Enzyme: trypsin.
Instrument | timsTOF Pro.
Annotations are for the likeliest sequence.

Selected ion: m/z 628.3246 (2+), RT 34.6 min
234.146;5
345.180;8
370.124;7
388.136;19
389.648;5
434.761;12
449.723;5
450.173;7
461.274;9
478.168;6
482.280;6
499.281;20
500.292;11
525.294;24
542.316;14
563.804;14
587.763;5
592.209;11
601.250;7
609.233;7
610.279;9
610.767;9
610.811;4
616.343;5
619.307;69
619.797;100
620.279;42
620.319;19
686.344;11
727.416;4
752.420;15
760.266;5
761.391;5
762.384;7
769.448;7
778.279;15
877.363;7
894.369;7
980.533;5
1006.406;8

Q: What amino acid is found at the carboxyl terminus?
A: It is arginine (R).

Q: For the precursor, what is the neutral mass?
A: Multiplying (m/z − 1.00728) by 2 gives a neutral mass of 1254.635 Da.

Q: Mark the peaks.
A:
ion	m/z
b3-H2O	370.124
b3	388.136
y7++	434.761
y8++	499.281
y4-NH3	525.294
y4	542.316
y9++	563.804
b5	601.250
y6-NH3	752.420
y6	769.448
y8-NH3	980.533

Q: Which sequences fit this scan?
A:
1) EEEVNIPNRR (99%)

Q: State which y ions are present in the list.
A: y4, y6, y7, y8 and y9.

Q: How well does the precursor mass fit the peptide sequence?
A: Theory gives m/z 628.3231; the error is then +2.4 ppm.

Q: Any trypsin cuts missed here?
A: The chain stayed uncut after R9, which makes 1.